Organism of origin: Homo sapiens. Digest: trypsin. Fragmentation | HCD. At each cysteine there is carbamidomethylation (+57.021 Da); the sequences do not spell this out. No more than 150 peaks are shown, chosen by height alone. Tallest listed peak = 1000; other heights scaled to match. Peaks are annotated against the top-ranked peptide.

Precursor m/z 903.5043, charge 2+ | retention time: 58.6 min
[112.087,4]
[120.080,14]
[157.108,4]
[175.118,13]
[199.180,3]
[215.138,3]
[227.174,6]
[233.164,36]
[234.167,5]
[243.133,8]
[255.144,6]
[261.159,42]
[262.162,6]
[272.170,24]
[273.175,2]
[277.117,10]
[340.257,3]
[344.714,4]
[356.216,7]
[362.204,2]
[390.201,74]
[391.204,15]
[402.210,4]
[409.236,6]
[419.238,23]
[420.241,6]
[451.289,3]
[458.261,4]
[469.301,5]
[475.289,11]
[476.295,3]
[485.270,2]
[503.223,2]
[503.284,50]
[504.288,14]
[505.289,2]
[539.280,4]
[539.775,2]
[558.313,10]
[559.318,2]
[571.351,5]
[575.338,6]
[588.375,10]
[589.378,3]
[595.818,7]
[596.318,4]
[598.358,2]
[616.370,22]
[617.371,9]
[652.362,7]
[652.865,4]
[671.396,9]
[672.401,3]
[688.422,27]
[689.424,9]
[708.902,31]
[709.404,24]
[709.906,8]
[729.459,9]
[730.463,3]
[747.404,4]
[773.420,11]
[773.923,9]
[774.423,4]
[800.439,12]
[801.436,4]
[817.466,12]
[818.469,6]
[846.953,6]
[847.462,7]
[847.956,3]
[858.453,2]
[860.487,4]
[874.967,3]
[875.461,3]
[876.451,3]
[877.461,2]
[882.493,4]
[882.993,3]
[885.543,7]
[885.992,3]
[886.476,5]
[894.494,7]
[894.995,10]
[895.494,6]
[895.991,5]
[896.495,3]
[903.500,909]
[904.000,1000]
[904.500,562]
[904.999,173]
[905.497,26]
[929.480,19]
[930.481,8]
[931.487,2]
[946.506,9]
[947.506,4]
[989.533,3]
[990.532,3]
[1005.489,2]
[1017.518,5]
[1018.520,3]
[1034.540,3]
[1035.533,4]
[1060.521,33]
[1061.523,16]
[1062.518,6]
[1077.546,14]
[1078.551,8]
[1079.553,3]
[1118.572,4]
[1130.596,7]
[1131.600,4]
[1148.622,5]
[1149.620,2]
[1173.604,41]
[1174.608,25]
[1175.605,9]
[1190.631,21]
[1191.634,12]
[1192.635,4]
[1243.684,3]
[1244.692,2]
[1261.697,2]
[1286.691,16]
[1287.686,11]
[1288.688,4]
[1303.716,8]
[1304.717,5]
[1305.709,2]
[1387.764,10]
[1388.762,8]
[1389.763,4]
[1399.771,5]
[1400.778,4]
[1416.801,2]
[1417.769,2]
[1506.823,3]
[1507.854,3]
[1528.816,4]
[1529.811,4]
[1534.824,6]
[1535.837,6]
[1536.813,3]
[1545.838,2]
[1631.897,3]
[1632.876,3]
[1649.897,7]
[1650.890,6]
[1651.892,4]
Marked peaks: y1 175.118; y2 272.170; y3 419.238; y4 575.338; y5 688.422; y6 817.466; y7 946.506; y8 1077.546; y8(2+) 539.280; y9 1190.631; y9(2+) 595.818; y10 1303.716; y10(2+) 652.362; y11 1416.801; y11(2+) 708.902; y12 1545.838; y12(2+) 773.420; y13(2+) 846.953; b2 261.159; b3 390.201; b4 503.284; b5 616.370; b6 729.459; b7 860.487; b8 989.533; b9 1118.572; b11 1387.764; b12 1534.824; y1-H2O 157.108; y2-NH3 255.144; y3-NH3 402.210; y4-NH3 558.313; y5-NH3 671.396; y6-NH3 800.439; y7-NH3 929.480; y8-NH3 1060.521; y9-NH3 1173.604; y10-NH3 1286.691; y11-NH3 1399.771; y12-NH3 1528.816; b4-H2O 485.270; b5-H2O 598.358; a2 233.164; a3 362.204; a4 475.289; a5 588.375; a12 1506.823; precursor-H2O(2+) 894.494; precursor-NH3(2+) 894.995; precursor(2+) 903.500; internal LI-CO 199.180; internal EL-CO 215.138; internal LI 227.174; internal EL 243.133; internal FE 277.117; internal LIL 340.257; internal ELI 356.216; internal ELIL 469.301; Imm-R-NH3 112.087; Imm-F 120.080; a2 isotope 234.167; b2 isotope 262.162; y2 isotope 273.175; b3 isotope 391.204; y3 isotope 420.241; a4 isotope 476.295; b4 isotope 504.288; b4 2nd isotope 505.289; y4-NH3 isotope 559.318; a5 isotope 589.378; y9(2+) isotope 596.318; b5 isotope 617.371; y10(2+) isotope 652.865; y5-NH3 isotope 672.401; y5 isotope 689.424; y11(2+) isotope 709.404; y11(2+) 2nd isotope 709.906; b6 isotope 730.463; y12(2+) isotope 773.923; y12(2+) 2nd isotope 774.423; y6-NH3 isotope 801.436; y6 isotope 818.469; y13(2+) isotope 847.462; precursor-NH3(2+) isotope 895.494; precursor-NH3(2+) 2nd isotope 895.991; precursor-NH3(2+) 3rd isotope 896.495; precursor(2+) isotope 904.000; precursor(2+) 2nd isotope 904.500; precursor(2+) 3rd isotope 904.999; y7-NH3 isotope 930.481; y7-NH3 2nd isotope 931.487; y7 isotope 947.506; b8 isotope 990.532; y8-NH3 isotope 1061.523; y8-NH3 2nd isotope 1062.518; y8 isotope 1078.551; y8 2nd isotope 1079.553; y9-NH3 isotope 1174.608; y9-NH3 2nd isotope 1175.605; y9 isotope 1191.634; y9 2nd isotope 1192.635; y10-NH3 isotope 1287.686; y10-NH3 2nd isotope 1288.688; y10 isotope 1304.717; y10 2nd isotope 1305.709; b11 isotope 1388.762; b11 2nd isotope 1389.763; y11-NH3 isotope 1400.778; y12-NH3 isotope 1529.811; b12 isotope 1535.837
ID: LFELILMEEIRFPR
Certainty: 99%
Alternative assignments: n/a
Calculated mass: 1804.9910 Da | Backbone bonds with an ion: 13 of 13 | Precursor neutral mass: 1804.994 Da